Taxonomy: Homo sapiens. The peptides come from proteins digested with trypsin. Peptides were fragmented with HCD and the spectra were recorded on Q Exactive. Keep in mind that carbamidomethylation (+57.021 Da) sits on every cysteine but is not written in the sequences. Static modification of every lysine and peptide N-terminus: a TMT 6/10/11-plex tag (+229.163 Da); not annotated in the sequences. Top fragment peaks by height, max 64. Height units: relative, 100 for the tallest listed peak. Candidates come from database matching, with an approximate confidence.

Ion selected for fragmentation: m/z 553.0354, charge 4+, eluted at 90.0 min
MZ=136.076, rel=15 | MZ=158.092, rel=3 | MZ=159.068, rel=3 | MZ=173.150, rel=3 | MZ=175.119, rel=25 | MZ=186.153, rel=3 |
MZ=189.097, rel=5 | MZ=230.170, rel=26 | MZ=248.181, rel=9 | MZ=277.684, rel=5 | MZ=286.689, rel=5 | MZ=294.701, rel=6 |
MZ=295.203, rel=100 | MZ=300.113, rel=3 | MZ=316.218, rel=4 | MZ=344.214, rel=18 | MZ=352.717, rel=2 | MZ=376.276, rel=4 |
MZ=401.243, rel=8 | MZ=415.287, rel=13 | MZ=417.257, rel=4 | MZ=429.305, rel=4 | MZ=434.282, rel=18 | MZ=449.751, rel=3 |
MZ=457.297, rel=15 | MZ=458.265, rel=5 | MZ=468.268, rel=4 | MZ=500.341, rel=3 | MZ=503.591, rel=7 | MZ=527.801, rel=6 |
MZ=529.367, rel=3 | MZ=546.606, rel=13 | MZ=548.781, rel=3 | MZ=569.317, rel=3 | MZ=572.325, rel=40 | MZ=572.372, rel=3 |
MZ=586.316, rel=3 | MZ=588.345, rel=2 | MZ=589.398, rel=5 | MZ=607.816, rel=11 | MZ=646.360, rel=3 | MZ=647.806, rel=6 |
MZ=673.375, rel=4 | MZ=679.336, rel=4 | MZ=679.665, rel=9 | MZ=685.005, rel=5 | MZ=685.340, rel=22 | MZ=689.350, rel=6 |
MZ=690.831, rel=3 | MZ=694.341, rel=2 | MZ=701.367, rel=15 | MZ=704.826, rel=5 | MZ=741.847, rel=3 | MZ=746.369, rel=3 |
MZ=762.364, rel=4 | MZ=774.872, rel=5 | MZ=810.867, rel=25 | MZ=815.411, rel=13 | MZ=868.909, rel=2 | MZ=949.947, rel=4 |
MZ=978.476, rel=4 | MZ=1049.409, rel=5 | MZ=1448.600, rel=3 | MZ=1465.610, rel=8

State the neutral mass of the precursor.
With 1.00728 as the proton mass, (m/z − 1.00728) × 4 = 2208.112 Da.

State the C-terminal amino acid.
R (arginine).

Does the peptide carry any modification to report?
Negative.

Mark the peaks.
imm Y (136.076), y1-NH3 (158.092), y1 (175.119), intact tag (230.170), y3-NH3 2+ (286.689), y3 2+ (295.203), a1 (316.218), b1 (344.214), y4 2+ (352.717), y5 2+ (401.243), int GK (415.287), a2 (429.305), y6-NH3 2+ (449.751), b2 (457.297), y6 2+ (458.265), y10 3+ (503.591), y7-NH3 2+ (527.801), y11 3+ (546.606), prec-NH3 4+ (548.781), b3 (572.325), y3-NH3 (572.372), y3 (589.398), y8-NH3 2+ (607.816), b8 2+ (647.806), a4 (673.375), y9-NH3 2+ (689.350), b4 (701.367), b9 2+ (704.826), y10-NH3 2+ (746.369), b11 2+ (810.867), b5 (815.411), b6 (978.476)

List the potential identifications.
  NLDENYCRNPDGKR: 99%

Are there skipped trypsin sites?
Yes, 2: after R8 and K13.